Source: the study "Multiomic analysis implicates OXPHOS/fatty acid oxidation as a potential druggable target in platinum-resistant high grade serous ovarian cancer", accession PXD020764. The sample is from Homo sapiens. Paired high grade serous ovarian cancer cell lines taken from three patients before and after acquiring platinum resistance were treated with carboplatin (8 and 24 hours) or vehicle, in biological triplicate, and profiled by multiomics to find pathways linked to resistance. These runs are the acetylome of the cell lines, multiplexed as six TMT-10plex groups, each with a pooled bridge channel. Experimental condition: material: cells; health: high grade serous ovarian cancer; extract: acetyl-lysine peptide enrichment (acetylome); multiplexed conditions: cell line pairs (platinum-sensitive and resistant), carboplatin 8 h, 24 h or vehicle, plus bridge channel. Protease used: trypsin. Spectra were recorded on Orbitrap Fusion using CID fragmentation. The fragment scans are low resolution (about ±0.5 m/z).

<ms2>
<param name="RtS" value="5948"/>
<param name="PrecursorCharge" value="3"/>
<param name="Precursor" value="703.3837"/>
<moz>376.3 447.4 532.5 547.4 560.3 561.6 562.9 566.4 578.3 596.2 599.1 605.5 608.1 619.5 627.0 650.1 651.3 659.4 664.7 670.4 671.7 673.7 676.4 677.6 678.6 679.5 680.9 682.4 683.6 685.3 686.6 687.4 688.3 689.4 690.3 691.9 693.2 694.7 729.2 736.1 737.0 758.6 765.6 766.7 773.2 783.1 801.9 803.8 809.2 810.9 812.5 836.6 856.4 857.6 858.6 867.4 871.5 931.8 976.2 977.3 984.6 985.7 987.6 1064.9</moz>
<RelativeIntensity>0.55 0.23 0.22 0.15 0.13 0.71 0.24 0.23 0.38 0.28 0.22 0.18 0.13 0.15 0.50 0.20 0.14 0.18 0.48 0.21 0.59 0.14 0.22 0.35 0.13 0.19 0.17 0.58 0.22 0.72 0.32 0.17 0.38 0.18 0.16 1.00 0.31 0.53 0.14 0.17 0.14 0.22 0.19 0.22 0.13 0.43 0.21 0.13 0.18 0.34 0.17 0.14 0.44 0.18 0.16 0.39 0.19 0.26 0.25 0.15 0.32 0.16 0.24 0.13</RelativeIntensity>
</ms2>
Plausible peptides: {"[+229.1629]-QTWLLLHMYDSDK[+229.1629]": "90%"}
PTMs: a TMT 6/10/11-plex tag on the N-terminus and a TMT 6/10/11-plex tag on K13
Elemental formula: C91[13C]8H152N20[15N]2O26S
Calculated mass: 2107.1178 Da
Error: +5.4 ppm
Matched intensity: 27%
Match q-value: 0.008
Protein's organism: Homo sapiens
Order taken from the database: Q1-L5, S11-D12
Interpreted peaks:
* 376.3 = y1 +K[+229.1629]
* 578.3 = y3 +SD
* 693.2 = y4 +D
* 856.4 = y5 +Y
* 987.6 = y6 +M
* 562.9 = y7++ +H
* 619.5 = y8++ +L
* 871.5 = b5
* 984.6 = b6 +L
* 561.6 = b7++ +H
* 627.0 = b8++ +M
* 867.4 = b12++
* 857.6 = y5 13C
* 985.7 = b6 13C